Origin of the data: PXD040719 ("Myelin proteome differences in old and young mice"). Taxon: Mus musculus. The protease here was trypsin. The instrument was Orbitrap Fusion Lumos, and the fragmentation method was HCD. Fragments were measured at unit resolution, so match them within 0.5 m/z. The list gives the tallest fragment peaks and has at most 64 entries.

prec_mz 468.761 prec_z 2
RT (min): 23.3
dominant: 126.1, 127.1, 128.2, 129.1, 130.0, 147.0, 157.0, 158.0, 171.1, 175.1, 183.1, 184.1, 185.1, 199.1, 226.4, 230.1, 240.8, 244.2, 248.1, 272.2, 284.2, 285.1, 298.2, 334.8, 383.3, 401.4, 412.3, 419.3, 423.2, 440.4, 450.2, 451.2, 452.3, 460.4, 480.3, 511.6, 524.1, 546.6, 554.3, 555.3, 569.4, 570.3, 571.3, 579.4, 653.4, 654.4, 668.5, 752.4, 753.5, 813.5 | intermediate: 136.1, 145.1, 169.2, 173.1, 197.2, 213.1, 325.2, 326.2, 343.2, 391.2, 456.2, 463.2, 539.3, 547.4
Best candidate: AIVVYTDR, probability 98%
Molecular formula: C42H69N11O13
Source protein: Myelin protein P0 (Mpz, P27573)
Residues: 29-36
Species: Mus musculus
Neutral mass: 935.507 Da
Termini: one end was not made by the enzyme
Interpreted peaks: 136.1: Y immonium, 157.0: a2 or y1-H2O, 175.1: y1, 185.1: b2, 272.2: y2-H2O, 284.2: b3, 383.3: b4, 391.2: y3, 554.3: y4, 555.3: y4 13C, 653.4: y5, 654.4: y5 13C, 752.4: y6, 753.5: y6 13C